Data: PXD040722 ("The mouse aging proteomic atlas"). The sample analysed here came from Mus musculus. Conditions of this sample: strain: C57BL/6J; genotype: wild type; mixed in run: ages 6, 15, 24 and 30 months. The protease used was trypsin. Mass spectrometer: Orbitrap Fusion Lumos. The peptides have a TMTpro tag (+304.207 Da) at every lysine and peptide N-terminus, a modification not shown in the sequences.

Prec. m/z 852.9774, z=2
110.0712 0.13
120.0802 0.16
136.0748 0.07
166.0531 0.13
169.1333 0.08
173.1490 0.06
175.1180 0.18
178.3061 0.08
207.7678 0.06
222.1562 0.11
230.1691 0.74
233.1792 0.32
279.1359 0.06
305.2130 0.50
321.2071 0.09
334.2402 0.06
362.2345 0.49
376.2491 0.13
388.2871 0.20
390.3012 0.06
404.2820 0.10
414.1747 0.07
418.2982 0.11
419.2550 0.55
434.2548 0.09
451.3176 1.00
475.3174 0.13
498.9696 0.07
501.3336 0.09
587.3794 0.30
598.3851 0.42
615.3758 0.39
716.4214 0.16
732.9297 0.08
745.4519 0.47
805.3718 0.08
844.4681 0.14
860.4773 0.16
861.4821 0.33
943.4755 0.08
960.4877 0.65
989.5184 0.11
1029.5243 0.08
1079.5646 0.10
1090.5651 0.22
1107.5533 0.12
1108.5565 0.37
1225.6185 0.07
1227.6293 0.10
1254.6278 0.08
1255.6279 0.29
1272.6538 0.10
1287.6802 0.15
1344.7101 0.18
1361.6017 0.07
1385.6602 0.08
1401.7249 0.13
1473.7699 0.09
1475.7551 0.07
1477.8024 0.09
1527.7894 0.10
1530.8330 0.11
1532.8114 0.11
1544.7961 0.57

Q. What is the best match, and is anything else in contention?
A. GGPVTEDFFK (99%)

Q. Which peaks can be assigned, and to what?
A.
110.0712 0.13 ?
120.0802 0.16 imm F
136.0748 0.07 ?
166.0531 0.13 ?
169.1333 0.08 ?
173.1490 0.06 ?
175.1180 0.18 ?
178.3061 0.08 ?
207.7678 0.06 ?
222.1562 0.11 ?
230.1691 0.74 ?
233.1792 0.32 ?
279.1359 0.06 ?
305.2130 0.50 cleaved tag
321.2071 0.09 ?
334.2402 0.06 a1
362.2345 0.49 b1
376.2491 0.13 ?
388.2871 0.20 ?
390.3012 0.06 ?
404.2820 0.10 ?
414.1747 0.07 ?
418.2982 0.11 ?
419.2550 0.55 b2
434.2548 0.09 ?
451.3176 1.00 y1
475.3174 0.13 ?
498.9696 0.07 ?
501.3336 0.09 ?
587.3794 0.30 a4
598.3851 0.42 y2
615.3758 0.39 b4
716.4214 0.16 b5
732.9297 0.08 ?
745.4519 0.47 y3
805.3718 0.08 ?
844.4681 0.14 ?
860.4773 0.16 y4
861.4821 0.33 ?
943.4755 0.08 ?
960.4877 0.65 b7
989.5184 0.11 y5
1029.5243 0.08 ?
1079.5646 0.10 a8
1090.5651 0.22 y6
1107.5533 0.12 b8
1108.5565 0.37 ?
1225.6185 0.07 ?
1227.6293 0.10 ?
1254.6278 0.08 b9
1255.6279 0.29 ?
1272.6538 0.10 ?
1287.6802 0.15 ?
1344.7101 0.18 ?
1361.6017 0.07 ?
1385.6602 0.08 ?
1401.7249 0.13 ?
1473.7699 0.09 ?
1475.7551 0.07 ?
1477.8024 0.09 ?
1527.7894 0.10 ?
1530.8330 0.11 ?
1532.8114 0.11 ?
1544.7961 0.57 ?

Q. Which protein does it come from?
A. Conserved oligomeric Golgi complex subunit 6 (Cog6, Q8R3I3), residues 175 to 184.